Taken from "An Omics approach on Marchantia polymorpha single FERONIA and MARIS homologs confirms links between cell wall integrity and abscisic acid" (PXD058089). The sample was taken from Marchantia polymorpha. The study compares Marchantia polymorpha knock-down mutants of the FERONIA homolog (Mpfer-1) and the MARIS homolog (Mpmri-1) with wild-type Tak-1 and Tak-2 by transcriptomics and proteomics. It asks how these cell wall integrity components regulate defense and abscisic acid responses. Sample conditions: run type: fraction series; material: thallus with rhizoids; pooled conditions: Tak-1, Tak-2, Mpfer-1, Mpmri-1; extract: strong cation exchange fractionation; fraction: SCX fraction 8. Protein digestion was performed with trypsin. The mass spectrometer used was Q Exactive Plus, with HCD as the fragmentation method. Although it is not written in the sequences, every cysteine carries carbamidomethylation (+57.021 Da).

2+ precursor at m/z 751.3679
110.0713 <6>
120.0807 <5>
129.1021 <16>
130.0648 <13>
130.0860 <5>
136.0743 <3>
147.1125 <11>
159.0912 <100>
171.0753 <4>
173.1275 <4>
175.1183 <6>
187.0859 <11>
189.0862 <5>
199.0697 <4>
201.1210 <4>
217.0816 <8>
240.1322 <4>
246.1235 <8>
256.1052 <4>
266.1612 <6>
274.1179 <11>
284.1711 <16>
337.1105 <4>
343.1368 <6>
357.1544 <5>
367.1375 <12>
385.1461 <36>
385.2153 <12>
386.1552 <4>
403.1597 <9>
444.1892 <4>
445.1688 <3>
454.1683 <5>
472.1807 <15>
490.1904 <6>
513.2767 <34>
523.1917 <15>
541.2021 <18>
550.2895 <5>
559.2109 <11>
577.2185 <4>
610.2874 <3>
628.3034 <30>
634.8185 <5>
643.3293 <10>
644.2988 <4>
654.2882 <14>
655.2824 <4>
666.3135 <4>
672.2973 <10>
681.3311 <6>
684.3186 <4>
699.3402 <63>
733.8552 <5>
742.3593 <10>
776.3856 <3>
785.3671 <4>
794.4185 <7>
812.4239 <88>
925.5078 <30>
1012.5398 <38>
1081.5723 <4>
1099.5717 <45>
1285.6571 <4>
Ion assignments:
| m/z | ion |
|---|---|
| 147.1125 | y1 +K |
| 284.1711 | y2 +H |
| 385.2153 | y3 +T |
| 513.2767 | y5 +GA |
| 628.3034 | y6 +D |
| 699.3402 | y7 +A |
| 812.4239 | y8 +L |
| 925.5078 | y9 +I |
| 1012.5398 | y10 +S |
| 1099.5717 | y11 +S |
| 550.2895 | y11²⁺ |
| 1285.6571 | y12 +W |
| 643.3293 | y12²⁺ |
| 217.0816 | b2 +ES |
| 403.1597 | b3 +W |
| 490.1904 | b4 +S |
| 577.2185 | b5 +S |
| 129.1021 | y1-H2O |
| 130.0860 | y1-NH3 |
| 266.1612 | y2-H2O |
| 610.2874 | y6-H2O |
| 681.3311 | y7-H2O |
| 794.4185 | y8-H2O |
| 634.8185 | y12-NH3²⁺ |
| 199.0697 | b2-H2O |
| 385.1461 | b3-H2O |
| 472.1807 | b4-H2O |
| 559.2109 | b5-H2O |
| 672.2973 | b6-H2O |
| 189.0862 | a2 |
| 742.3593 | prec-H2O²⁺ |
| 173.1275 | internal-SI-CO |
| 201.1210 | internal-SI |
| 246.1235 | internal-SW-CO |
| 256.1052 | internal-SW-H2O |
| 274.1179 | internal-SW |
| 110.0713 | immonium H |
| 159.0912 | immonium W |
Possible peptides: {"ESWSSILADGATHK": 0.99}
Chemical formula: C65H100N18O23; Error: +0.2 ppm; Backbone bonds with an ion: 11 of 13